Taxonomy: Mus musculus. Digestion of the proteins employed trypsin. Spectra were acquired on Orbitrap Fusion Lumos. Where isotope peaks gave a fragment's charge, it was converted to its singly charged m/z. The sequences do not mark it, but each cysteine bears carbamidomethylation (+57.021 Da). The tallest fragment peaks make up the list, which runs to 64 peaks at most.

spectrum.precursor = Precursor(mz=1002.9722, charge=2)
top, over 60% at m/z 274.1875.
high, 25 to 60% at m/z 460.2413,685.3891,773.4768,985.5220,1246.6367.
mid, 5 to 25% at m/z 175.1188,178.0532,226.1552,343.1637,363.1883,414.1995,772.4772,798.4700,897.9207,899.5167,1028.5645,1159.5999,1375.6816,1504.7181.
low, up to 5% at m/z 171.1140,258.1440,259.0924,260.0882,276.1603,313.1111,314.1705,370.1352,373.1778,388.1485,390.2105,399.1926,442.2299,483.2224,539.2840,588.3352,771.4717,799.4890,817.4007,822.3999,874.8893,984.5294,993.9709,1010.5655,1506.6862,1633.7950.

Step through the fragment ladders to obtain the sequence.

The 2+ precursor ion, m/z 1002.9722, has neutral mass 2003.930 Da.

y ladder (C-terminus first), start = water + proton (19.018):
y2 276.1603: +257.1425 = maybe E + K, or R + T; order not shown
y3 363.1883: +87.0280 = S
y4 460.2413: +97.0530 = P
y5 588.3352: +128.0939 = K
y6 685.3891: +97.0539 = P
y7 798.4700: +113.0809 = L/I
y8 899.5167: +101.0467 = T
y9 1028.5645: +129.0478 = E
y10 1159.5999: +131.0354 = M
y11 1246.6367: +87.0368 = S
y12 1375.6816: +129.0449 = E
y13 1504.7181: +129.0365 = E
MH+ exceeds the last y ion by 500.22, corresponding to residues left unassigned

b ladder as read from the N-terminus, with a proton (1.007) as the base:
b2 171.1140: +170.1067 = maybe A + V, or G + L/I; order not shown
b3 258.1440: +87.0300 = S
b4 373.1778: +115.0338 = D

The complement of y 1504.7181 lies 128.05 from b 373.1778: maybe Q, or A + G; order not shown

Result: (170.1067 Da)SD(128.05 Da)EESMETLPKPS(257.1425 Da), incomplete where a mass is shown. Any L could be I.

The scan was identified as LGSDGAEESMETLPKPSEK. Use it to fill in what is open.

170.1067 Da is LG, whose residues add up to 170.106.
128.05 Da is GA, whose residues add up to 128.059.
257.1425 Da is EK, whose residues add up to 257.138.
Whole peptide: calculated 2003.936 Da, measured 2003.930.

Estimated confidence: 0.99
Ion assignments:
m/z 685.3891: y6
m/z 460.2413: y4
m/z 1246.6367: y11
m/z 1375.6816: y12
m/z 1504.7181: y13
m/z 899.5167: y8
m/z 1159.5999: y10
m/z 226.1552: internal PK
m/z 798.4700: y7
m/z 1028.5645: y9
m/z 363.1883: y3
m/z 442.2299: y4-H2O
m/z 539.2840: internal PKPSE
m/z 483.2224: b6-H2O
m/z 1010.5655: y9-H2O
m/z 171.1140: b2
m/z 993.9709: parent-H2O++
m/z 588.3352: y5
m/z 258.1440: b3
m/z 373.1778: b4
m/z 260.0882: internal GSD
m/z 259.0924: internal EE
m/z 276.1603: y2